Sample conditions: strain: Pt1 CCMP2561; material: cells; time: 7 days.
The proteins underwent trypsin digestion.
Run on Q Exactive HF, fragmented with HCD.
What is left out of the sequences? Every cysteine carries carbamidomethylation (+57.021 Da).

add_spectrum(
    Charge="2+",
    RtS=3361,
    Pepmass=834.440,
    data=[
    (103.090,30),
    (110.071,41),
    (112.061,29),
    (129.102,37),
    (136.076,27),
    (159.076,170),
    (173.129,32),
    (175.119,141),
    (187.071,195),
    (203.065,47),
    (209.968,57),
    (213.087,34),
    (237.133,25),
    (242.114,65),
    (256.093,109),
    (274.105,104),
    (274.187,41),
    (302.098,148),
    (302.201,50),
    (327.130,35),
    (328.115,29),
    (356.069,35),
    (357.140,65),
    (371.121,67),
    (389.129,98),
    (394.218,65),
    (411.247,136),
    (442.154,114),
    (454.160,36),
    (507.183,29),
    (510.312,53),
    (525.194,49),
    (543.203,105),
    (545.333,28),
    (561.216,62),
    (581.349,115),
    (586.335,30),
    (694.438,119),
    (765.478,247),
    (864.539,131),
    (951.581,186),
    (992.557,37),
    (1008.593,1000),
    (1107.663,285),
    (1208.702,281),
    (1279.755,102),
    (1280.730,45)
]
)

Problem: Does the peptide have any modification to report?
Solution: No.

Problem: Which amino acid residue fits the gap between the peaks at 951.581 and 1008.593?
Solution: Here the gap is 57.012, a match for glycine (G) with its residue mass of 57.021.

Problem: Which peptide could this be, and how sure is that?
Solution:
* DADSATVGSVALAVHVR (confident)

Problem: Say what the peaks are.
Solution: imm H (110.071), a2 (159.076), y1 (175.119), b2 (187.071), internal DS (203.065), internal VH (237.133), a3 (274.105), y2 (274.187), b3 (302.098), b4-18 (371.121), b4 (389.129), y3-17 (394.218), y3 (411.247), b5-18 (442.154), y4 (510.312), b6-18 (543.203), y11-18^2 (545.333), b6 (561.216), y5 (581.349), y6 (694.438), y7 (765.478), y8 (864.539), y9 (951.581), y10 (1008.593), y11 (1107.663), y12 (1208.702), y13 (1279.755)

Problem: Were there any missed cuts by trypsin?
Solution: None.

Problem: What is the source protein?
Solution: fructose-bisphosphate aldolase (Fba3, B7G4R3), residues 76 to 92.